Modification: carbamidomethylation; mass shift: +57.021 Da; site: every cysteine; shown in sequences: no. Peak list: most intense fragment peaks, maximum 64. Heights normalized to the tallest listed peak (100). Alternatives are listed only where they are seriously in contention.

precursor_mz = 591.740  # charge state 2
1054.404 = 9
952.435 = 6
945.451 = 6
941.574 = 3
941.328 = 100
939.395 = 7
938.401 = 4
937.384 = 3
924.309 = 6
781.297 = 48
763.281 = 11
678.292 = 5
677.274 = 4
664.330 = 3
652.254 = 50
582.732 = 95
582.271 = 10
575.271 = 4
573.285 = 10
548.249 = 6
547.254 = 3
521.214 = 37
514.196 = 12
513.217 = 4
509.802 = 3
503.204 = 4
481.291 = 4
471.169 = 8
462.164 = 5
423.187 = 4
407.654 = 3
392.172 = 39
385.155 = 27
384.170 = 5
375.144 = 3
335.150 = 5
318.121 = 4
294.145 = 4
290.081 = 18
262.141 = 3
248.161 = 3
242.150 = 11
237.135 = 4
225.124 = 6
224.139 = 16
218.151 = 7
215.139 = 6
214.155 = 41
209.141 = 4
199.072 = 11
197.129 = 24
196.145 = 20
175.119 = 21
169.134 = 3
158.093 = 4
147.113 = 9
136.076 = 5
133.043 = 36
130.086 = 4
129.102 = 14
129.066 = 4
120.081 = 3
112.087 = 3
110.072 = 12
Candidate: QLCEMEGCR [confident, 99%]
Modifications: only the fixed ones
Intensity explained: 73%
Backbone bonds with an ion: 8 of 8
Precursor neutral mass: 1181.465 Da
Assignments:
- 112.087: imm(R-NH3)
- 133.043: imm(C(cam))
- 158.093: y1-NH3
- 175.119: y1
- 214.155: a2
- 224.139: b2-H2O
- 225.124: b2-NH3
- 242.150: b2
- 290.081: internal-CE
- 318.121: y2-NH3
- 335.150: y2
- 375.144: y3-NH3
- 384.170: b3-H2O
- 385.155: b3-NH3
- 392.172: y3
- 462.164: y7-H2O++
- 471.169: y7++
- 503.204: y4-H2O
- 513.217: b4-H2O
- 514.196: b4-NH3
- 521.214: y4
- 582.732: precursor-H2O++
- 652.254: y5
- 763.281: y6-H2O
- 781.297: y6
- 924.309: y7-NH3
- 941.328: y7
- 1054.404: y8

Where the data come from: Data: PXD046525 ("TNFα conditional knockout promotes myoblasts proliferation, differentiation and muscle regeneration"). Taxon: Mus musculus. The study asks how loss of TNFα in muscle affects myoblast differentiation and which proteins in the TNFα pathway change. Primary myoblasts from floxed control and TNFα conditional knockout mice were differentiated for 2 days, and their nuclear and cytoplasmic proteins were profiled separately. Recorded for this sample: material: primary myoblasts; genotype: floxed control (Tnf flox); time: 2 days differentiation; extract: nuclear protein fraction. The digest was prepared with trypsin. Data were collected with HCD fragmentation on Orbitrap Exploris 480.